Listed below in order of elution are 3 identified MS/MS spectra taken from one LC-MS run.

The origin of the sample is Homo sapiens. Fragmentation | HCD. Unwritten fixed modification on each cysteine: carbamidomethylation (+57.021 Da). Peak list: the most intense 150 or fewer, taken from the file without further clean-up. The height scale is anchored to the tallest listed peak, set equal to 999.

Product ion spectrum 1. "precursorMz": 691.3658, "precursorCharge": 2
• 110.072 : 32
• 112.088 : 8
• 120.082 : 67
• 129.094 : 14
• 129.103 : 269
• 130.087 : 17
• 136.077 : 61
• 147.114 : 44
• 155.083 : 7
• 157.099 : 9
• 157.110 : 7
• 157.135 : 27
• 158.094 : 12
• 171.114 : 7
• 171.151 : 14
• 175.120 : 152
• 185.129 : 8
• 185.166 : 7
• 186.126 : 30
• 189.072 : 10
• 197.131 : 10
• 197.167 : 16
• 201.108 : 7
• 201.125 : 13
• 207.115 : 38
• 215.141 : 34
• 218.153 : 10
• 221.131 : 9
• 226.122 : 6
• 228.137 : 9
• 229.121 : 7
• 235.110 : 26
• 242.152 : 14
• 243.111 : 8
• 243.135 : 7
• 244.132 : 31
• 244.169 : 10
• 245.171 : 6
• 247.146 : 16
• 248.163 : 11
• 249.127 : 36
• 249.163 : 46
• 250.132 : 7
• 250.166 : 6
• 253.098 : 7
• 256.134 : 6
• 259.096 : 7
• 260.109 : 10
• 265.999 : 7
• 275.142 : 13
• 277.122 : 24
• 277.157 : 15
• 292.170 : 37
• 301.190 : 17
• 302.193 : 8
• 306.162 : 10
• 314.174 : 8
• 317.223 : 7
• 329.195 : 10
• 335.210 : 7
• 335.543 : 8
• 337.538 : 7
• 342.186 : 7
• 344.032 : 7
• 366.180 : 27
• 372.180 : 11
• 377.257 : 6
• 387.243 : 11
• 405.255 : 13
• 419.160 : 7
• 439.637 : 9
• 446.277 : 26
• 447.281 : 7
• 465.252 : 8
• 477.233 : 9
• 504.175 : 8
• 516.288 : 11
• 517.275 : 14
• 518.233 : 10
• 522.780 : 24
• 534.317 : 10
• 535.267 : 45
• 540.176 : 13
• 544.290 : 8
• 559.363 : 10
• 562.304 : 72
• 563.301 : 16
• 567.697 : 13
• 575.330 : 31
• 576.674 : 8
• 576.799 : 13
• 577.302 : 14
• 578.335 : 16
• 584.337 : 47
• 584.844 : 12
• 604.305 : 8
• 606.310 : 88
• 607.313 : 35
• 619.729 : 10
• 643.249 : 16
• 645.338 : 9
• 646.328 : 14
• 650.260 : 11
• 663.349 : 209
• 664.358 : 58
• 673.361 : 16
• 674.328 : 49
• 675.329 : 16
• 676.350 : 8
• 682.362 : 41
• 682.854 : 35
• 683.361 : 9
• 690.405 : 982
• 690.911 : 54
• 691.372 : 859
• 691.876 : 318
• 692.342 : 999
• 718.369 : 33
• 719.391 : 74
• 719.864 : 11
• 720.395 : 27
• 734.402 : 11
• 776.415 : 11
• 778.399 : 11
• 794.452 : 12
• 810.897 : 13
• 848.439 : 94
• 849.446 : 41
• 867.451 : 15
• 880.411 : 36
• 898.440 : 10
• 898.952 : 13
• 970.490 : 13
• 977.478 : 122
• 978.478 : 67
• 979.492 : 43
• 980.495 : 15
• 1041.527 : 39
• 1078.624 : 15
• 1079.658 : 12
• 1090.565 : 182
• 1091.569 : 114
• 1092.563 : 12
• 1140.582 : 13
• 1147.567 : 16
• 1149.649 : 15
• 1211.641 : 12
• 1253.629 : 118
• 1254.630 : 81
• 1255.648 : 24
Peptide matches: {"KYLEEIATQMR": 0.99}
Explained intensity: 26%
Residues whose order the peaks leave open: T8-Q9
Peak labels:
| m/z | ion |
|---|---|
| 175.120 | y(1) |
| 306.162 | y(2) |
| 535.267 | y(4) |
| 606.310 | y(5) |
| 719.391 | y(6) |
| 848.439 | y(7) |
| 977.478 | y(8) |
| 1090.565 | y(9) |
| 1253.629 | y(10) |
| 292.170 | b(2) |
| 405.255 | b(3) |
| 663.349 | b(5) |
| 776.415 | b(6) |
| 604.305 | b(10)^2+ |
| 157.110 | y(1)-18 |
| 158.094 | y(1)-17 |
| 518.233 | y(4)-17 |
| 275.142 | b(2)-17 |
| 387.243 | b(3)-18 |
| 516.288 | b(4)-18 |
| 517.275 | b(4)-17 |
| 645.338 | b(5)-18 |
| 377.257 | a(3) |
| 682.362 | precursor-18^2+ |
| 682.854 | precursor-17^2+ |
| 314.174 | internal-EIA |
| 372.180 | internal-LEE |
| 112.088 | imm R-17 |
| 136.077 | imm Y |
| 607.313 | y(5) M+1 |
| 664.358 | b(5) M+1 |
| 683.361 | precursor-17^2+ M+1 |
| 720.395 | y(6) M+1 |
| 849.446 | y(7) M+1 |
| 978.478 | y(8) M+1 |
| 1091.569 | y(9) M+1 |
| 1092.563 | y(9) M+2 |
| 1254.630 | y(10) M+1 |

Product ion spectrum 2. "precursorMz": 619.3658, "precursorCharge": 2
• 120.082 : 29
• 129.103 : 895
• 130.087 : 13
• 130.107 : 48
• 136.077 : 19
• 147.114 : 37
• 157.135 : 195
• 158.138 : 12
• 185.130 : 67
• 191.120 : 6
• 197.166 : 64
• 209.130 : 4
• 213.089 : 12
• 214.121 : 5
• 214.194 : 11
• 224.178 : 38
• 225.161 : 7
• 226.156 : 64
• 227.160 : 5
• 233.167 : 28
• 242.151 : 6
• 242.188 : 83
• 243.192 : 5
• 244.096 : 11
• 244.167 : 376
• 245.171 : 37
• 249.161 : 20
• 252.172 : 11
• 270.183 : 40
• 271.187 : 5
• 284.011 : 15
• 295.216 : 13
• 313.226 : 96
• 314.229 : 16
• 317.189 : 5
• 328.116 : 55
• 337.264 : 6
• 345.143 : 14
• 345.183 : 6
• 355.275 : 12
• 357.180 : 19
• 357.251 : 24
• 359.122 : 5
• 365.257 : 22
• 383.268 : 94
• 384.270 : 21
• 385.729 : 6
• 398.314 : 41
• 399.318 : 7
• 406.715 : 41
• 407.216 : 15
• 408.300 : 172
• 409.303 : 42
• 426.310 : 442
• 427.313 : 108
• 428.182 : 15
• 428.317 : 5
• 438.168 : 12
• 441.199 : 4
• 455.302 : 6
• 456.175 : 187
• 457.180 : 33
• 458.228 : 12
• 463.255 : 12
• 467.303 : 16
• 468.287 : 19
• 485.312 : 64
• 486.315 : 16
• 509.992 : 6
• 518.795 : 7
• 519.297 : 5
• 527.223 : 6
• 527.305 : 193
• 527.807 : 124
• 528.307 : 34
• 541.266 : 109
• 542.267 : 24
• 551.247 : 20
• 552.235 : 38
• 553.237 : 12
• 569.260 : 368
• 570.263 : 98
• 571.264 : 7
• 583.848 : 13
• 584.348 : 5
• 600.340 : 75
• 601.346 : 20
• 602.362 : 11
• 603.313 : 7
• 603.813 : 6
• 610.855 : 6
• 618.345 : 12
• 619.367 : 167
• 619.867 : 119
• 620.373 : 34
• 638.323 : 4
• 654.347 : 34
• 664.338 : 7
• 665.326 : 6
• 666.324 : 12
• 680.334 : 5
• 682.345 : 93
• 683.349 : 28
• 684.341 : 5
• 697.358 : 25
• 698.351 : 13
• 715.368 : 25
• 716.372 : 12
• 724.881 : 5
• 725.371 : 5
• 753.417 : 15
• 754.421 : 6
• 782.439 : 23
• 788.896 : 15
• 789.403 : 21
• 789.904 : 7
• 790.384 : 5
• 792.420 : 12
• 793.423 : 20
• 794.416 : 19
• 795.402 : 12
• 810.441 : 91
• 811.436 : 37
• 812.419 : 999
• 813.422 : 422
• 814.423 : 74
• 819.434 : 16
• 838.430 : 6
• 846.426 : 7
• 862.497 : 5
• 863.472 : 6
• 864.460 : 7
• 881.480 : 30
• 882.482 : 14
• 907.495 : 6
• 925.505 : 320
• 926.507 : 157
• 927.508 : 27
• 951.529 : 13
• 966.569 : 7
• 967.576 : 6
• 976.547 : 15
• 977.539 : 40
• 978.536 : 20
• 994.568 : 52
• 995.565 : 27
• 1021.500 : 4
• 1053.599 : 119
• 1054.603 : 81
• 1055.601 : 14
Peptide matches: {"AIKLPDDQIPK": 0.99}
Explained intensity: 85%
Residues whose order the peaks leave open: none
Peak labels:
| m/z | ion |
|---|---|
| 147.114 | y(1) |
| 244.167 | y(2) |
| 357.251 | y(3) |
| 485.312 | y(4) |
| 600.340 | y(5) |
| 715.368 | y(6) |
| 812.419 | y(7) |
| 406.715 | y(7)^2+ |
| 925.505 | y(8) |
| 463.255 | y(8)^2+ |
| 1053.599 | y(9) |
| 527.305 | y(9)^2+ |
| 583.848 | y(10)^2+ |
| 185.130 | b(2) |
| 313.226 | b(3) |
| 426.310 | b(4) |
| 753.417 | b(7) |
| 881.480 | b(8) |
| 994.568 | b(9) |
| 129.103 | y(1)-18 |
| 130.087 | y(1)-17 |
| 226.156 | y(2)-18 |
| 467.303 | y(4)-18 |
| 468.287 | y(4)-17 |
| 697.358 | y(6)-18 |
| 794.416 | y(7)-18 |
| 907.495 | y(8)-18 |
| 518.795 | y(9)-17^2+ |
| 295.216 | b(3)-18 |
| 408.300 | b(4)-18 |
| 863.472 | b(8)-18 |
| 864.460 | b(8)-17 |
| 976.547 | b(9)-18 |
| 977.539 | b(9)-17 |
| 157.135 | a(2) |
| 398.314 | a(4) |
| 966.569 | a(9) |
| 610.855 | precursor-17^2+ |
| 619.367 | precursor^2+ |
| 213.089 | internal-PD |
| 214.194 | internal-IK-28 |
| 242.151 | internal-QI |
| 242.188 | internal-IK |
| 244.096 | internal-DQ |
| 328.116 | internal-PDD |
| 355.275 | internal-IKL |
| 357.180 | internal-DQI |
| 359.122 | internal-DDQ |
| 441.199 | internal-LPDD |
| 456.175 | internal-PDDQ |
| 569.260 | internal-PDDQI |
| 130.107 | y(1)-18 M+1 |
| 158.138 | a(2) M+1 |
| 227.160 | y(2)-18 M+1 |
| 243.192 | internal-IK M+1 |
| 245.171 | y(2) M+1 |
| 314.229 | b(3) M+1 |
| 399.318 | a(4) M+1 |
| 407.216 | y(7)^2+ M+1 |
| 409.303 | b(4)-18 M+1 |
| 427.313 | b(4) M+1 |
| 428.317 | b(4) M+2 |
| 457.180 | internal-PDDQ M+1 |
| 486.315 | y(4) M+1 |
| 519.297 | y(9)-17^2+ M+1 |
| 527.807 | y(9)^2+ M+1 |
| 528.307 | y(9)^2+ M+2 |
| 570.263 | internal-PDDQI M+1 |
| 571.264 | internal-PDDQI M+2 |
| 584.348 | y(10)^2+ M+1 |
| 601.346 | y(5) M+1 |
| 619.867 | precursor^2+ M+1 |
| 620.373 | precursor^2+ M+2 |
| 716.372 | y(6) M+1 |
| 754.421 | b(7) M+1 |
| 813.422 | y(7) M+1 |
| 814.423 | y(7) M+2 |
| 882.482 | b(8) M+1 |
| 926.507 | y(8) M+1 |
| 927.508 | y(8) M+2 |
| 967.576 | a(9) M+1 |
| 978.536 | b(9)-17 M+1 |
| 995.565 | b(9) M+1 |
| 1054.603 | y(9) M+1 |
| 1055.601 | y(9) M+2 |

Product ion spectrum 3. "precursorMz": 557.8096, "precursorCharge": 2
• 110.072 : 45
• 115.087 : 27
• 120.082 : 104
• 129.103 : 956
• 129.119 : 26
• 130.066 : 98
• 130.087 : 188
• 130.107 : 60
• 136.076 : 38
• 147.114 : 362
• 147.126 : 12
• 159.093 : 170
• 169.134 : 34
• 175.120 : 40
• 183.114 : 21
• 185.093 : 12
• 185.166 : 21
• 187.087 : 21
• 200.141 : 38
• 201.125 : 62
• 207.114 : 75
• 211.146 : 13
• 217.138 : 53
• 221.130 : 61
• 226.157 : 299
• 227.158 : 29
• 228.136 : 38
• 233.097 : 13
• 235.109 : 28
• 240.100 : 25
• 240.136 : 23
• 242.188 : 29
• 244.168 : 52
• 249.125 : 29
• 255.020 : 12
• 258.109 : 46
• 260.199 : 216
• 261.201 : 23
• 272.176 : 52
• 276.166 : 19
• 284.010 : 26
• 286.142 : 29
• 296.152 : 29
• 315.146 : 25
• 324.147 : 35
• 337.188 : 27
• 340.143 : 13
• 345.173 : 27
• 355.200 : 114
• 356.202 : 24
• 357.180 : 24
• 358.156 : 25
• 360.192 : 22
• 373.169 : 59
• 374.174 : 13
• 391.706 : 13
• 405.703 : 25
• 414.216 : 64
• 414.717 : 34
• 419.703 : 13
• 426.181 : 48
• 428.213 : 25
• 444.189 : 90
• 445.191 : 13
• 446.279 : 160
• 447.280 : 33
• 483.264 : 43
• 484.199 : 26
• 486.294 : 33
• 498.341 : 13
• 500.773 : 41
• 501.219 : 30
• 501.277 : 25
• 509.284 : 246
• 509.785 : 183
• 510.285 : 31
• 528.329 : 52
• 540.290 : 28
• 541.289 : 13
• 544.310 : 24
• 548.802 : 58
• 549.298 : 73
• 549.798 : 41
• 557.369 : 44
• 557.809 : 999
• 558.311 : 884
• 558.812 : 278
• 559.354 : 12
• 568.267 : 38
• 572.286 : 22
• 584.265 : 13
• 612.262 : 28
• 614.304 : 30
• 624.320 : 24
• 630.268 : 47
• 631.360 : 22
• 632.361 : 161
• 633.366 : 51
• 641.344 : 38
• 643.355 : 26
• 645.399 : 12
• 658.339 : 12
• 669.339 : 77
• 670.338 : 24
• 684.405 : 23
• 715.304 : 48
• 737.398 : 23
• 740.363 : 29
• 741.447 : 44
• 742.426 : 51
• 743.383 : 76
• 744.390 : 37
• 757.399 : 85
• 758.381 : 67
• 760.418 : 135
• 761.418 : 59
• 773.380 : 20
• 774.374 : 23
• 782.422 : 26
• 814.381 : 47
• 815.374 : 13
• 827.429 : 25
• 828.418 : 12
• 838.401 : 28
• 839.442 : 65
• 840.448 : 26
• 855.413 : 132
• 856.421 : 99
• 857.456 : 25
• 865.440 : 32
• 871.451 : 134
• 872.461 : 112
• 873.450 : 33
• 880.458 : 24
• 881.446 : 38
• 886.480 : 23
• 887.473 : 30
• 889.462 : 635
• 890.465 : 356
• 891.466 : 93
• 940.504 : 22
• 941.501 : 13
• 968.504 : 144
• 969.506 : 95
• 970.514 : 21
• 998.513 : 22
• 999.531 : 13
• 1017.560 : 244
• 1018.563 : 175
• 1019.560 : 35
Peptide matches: {"PKEQWWLK": 0.99}
Explained intensity: 75%
Residues whose order the peaks leave open: none
Peak labels:
| m/z | ion |
|---|---|
| 147.114 | y(1) |
| 260.199 | y(2) |
| 446.279 | y(3) |
| 632.361 | y(4) |
| 760.418 | y(5) |
| 889.462 | y(6) |
| 1017.560 | y(7) |
| 509.284 | y(7)^2+ |
| 226.157 | b(2) |
| 355.200 | b(3) |
| 483.264 | b(4) |
| 669.339 | b(5) |
| 855.413 | b(6) |
| 428.213 | b(6)^2+ |
| 968.504 | b(7) |
| 129.103 | y(1)-18 |
| 130.087 | y(1)-17 |
| 242.188 | y(2)-18 |
| 871.451 | y(6)-18 |
| 500.773 | y(7)-17^2+ |
| 337.188 | b(3)-18 |
| 838.401 | b(6)-17 |
| 419.703 | b(6)-17^2+ |
| 641.344 | a(5) |
| 827.429 | a(6) |
| 940.504 | a(7) |
| 548.802 | precursor-18^2+ |
| 549.298 | precursor-17^2+ |
| 557.809 | precursor^2+ |
| 240.100 | internal-EQ-18 |
| 258.109 | internal-EQ |
| 315.146 | internal-QW |
| 345.173 | internal-WW-28 |
| 373.169 | internal-WW |
| 426.181 | internal-EQW-18 |
| 444.189 | internal-EQW |
| 572.286 | internal-KEQW |
| 630.268 | internal-EQWW |
| 159.093 | imm W |
| 227.158 | b(2) M+1 |
| 261.201 | y(2) M+1 |
| 356.202 | b(3) M+1 |
| 374.174 | internal-WW M+1 |
| 445.191 | internal-EQW M+1 |
| 447.280 | y(3) M+1 |
| 501.277 | y(7)-17^2+ M+1 |
| 509.785 | y(7)^2+ M+1 |
| 510.285 | y(7)^2+ M+2 |
| 549.798 | precursor-17^2+ M+1 |
| 558.311 | precursor^2+ M+1 |
| 558.812 | precursor^2+ M+2 |
| 633.366 | y(4) M+1 |
| 670.338 | b(5) M+1 |
| 761.418 | y(5) M+1 |
| 856.421 | b(6) M+1 |
| 872.461 | y(6)-18 M+1 |
| 890.465 | y(6) M+1 |
| 891.466 | y(6) M+2 |
| 941.501 | a(7) M+1 |
| 969.506 | b(7) M+1 |
| 970.514 | b(7) M+2 |
| 1018.563 | y(7) M+1 |
| 1019.560 | y(7) M+2 |